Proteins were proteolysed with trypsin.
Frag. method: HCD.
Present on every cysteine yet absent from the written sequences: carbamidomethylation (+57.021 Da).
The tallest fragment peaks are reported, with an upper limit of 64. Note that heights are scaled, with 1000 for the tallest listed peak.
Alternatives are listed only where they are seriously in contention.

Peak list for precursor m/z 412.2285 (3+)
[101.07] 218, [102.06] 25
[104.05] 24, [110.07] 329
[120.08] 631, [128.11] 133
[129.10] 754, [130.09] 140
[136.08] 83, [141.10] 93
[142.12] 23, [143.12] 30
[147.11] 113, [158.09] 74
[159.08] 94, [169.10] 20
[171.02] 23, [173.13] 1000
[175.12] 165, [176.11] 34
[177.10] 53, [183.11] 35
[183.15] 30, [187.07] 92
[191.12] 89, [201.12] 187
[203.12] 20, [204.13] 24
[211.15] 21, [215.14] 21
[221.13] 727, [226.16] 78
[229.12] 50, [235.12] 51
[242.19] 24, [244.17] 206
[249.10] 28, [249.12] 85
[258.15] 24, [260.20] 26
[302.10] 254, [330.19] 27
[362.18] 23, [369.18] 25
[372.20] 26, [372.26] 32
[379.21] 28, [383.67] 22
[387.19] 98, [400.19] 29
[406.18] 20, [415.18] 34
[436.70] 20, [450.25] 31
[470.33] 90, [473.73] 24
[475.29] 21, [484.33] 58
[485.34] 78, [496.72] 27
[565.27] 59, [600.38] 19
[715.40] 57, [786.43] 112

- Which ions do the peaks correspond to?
  y1 +K (147.11), y2 +P (244.17), y3 +K (372.26), y4 +L (485.34), y5 +D (600.38), y6 +N[Deamidated] (715.40), y7 +A (786.43), b2 +TV (201.12), y1-H2O (129.10), y1-NH3 (130.09), y2-H2O (226.16), b2-H2O (183.11), a2 (173.13), internal-AN[Deamidated]D (302.10), internal-AN[Deamidated]DL (415.18), imm. F (120.08)

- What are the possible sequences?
  TVTFAN[Deamidated]DLKPK
Estimated confidence: 99%

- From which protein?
  Inhibitor of nuclear factor kappa-B kinase-interacting protein (IKBIP, Q70UQ0), residues 273 to 283.